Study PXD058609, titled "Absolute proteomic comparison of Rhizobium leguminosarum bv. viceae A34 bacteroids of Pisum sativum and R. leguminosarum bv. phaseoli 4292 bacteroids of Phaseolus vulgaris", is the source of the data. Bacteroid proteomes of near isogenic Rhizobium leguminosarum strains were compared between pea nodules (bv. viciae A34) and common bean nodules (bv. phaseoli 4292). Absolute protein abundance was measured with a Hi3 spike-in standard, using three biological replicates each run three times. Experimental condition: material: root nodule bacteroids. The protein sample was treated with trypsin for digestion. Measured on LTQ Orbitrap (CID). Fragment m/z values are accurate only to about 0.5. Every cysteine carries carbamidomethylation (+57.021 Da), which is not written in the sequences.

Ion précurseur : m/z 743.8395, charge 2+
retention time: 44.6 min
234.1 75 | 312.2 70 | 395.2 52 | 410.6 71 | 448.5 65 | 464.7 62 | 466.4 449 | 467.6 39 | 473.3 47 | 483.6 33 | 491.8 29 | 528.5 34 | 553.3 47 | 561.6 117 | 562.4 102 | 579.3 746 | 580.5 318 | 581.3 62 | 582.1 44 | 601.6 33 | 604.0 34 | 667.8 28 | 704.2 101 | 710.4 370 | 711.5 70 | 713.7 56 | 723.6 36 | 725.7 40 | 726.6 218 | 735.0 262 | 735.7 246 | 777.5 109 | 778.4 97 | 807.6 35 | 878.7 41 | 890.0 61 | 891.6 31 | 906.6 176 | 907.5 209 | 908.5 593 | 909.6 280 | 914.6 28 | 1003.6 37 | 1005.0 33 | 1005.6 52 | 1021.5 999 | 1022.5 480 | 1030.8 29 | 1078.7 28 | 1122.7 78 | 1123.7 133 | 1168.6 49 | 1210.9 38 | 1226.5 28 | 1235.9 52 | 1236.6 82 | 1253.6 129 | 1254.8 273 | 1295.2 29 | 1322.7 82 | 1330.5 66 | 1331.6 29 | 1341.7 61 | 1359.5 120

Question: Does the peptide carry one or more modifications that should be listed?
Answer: The answer is no.

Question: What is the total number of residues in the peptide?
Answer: It has 13 residues.

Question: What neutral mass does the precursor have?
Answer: 1485.664 Da; that is (m/z − 1.00728) times 2.

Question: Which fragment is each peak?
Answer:
m/z 234.1: y2
m/z 466.4: y4
m/z 581.3: y5
m/z 777.5: y7
m/z 908.5: y8
m/z 579.3: b5
m/z 710.4: b6
m/z 807.6: b7
m/z 906.6: b8
m/z 1021.5: b9
m/z 1122.7: b10
m/z 1253.6: b11
m/z 1005.6: y9-18
m/z 1003.6: b9-18
m/z 1236.6: b11-17
m/z 1322.7: b12-18
m/z 735.0: p-18(2+)
m/z 735.7: p-17(2+)
m/z 580.5: b5 M+1
m/z 711.5: b6 M+1
m/z 909.6: y8 M+1
m/z 1022.5: b9 M+1

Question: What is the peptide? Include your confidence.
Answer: RYSGDMPVDTMSK
Confidence in the match: very high, 99%